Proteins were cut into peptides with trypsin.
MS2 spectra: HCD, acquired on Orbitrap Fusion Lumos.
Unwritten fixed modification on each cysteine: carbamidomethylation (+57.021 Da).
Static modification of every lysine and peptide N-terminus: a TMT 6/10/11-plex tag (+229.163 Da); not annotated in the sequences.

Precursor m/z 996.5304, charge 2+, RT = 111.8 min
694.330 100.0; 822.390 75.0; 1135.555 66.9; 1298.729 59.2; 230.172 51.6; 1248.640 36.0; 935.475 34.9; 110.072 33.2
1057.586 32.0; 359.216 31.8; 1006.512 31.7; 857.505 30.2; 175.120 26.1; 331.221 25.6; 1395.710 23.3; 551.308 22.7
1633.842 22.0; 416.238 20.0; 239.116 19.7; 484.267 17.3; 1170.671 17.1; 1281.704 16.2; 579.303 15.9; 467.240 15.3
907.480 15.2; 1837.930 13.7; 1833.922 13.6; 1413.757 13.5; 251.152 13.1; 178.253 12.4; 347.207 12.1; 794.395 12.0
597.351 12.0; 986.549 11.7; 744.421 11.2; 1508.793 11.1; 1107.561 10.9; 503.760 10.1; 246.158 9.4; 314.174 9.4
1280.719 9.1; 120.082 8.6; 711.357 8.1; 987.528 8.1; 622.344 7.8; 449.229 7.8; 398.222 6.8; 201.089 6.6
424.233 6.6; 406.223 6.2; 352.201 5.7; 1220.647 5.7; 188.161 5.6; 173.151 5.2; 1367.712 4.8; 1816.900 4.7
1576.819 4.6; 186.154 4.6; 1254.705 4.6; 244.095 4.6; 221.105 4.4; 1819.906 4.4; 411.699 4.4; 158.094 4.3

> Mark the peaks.
175.120: y1
246.158: y2
347.207: y3
484.267: y4
597.351: y5
744.421: y6
857.505: y7
986.549: y8
1057.586: y9
1170.671: y10
1298.729: y11
1413.757: y12
1576.819: y13
1633.842: y14
359.216: b1
416.238: b2
579.303: b3
694.330: b4
822.390: b5
935.475: b6
1006.512: b7
1135.555: b8
1248.640: b9
1395.710: b10
1508.793: b11
158.094: y1-NH3
467.240: y4-NH3
1280.719: y11-H2O
1281.704: y11-NH3
398.222: b2-H2O
331.221: a1
551.308: a3
794.395: a5
907.480: a6
1107.561: a8
1220.647: a9
1367.712: a10
987.528: precursor-H2O(2+)
201.089: internal AE
221.105: internal HT-H2O
239.116: internal HT
244.095: internal DQ
251.152: internal LH
314.174: internal IAE
352.201: internal LHT
110.072: immonium H
120.082: immonium F
230.172: tag ion

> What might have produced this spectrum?
EGYDQIAELFLHTAR, 99%